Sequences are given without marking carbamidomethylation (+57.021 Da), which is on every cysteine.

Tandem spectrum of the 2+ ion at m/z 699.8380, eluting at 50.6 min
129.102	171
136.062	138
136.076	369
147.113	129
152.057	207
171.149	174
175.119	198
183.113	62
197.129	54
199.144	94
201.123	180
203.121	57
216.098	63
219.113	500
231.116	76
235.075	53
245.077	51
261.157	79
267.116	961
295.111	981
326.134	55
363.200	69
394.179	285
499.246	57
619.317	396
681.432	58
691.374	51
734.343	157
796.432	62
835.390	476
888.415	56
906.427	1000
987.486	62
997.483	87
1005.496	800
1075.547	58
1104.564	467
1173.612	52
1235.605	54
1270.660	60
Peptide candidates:
  YMVVATDQQTSR (near certain, 99%)
Formula: C58H95N17O21S; Precursor mass error: +0.4 ppm; Cleavages seen: 9 of 11; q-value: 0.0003; Source protein: Proto-oncogene tyrosine-protein kinase receptor Ret (RET, P07949); Position in protein: 483-494; Termini: one end was not made by the enzyme
Matched peaks:
- immonium Y, 136.076
- int VV-28, 171.149
- y1, 175.119
- int VV, 199.144
- int MV-28, 203.121
- int MV, 231.116
- a2, 267.116
- b2, 295.111
- y3, 363.200
- b3, 394.179
- y5, 619.317
- y6, 734.343
- y7, 835.390
- y8-18, 888.415
- y8, 906.427
- y9-18, 987.486
- y9, 1005.496
- y10, 1104.564
- y11, 1235.605

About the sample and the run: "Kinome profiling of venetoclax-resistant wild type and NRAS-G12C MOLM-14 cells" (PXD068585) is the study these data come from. Organism(s): Homo sapiens. The sample: strain: MOLM-14; material: cells; genotype: NRAS G12C; extract: multiplexed kinase inhibitor bead enrichment. Peptides were produced with trypsin as the protease. Acquisition details: instrument Q Exactive HF, fragmentation HCD.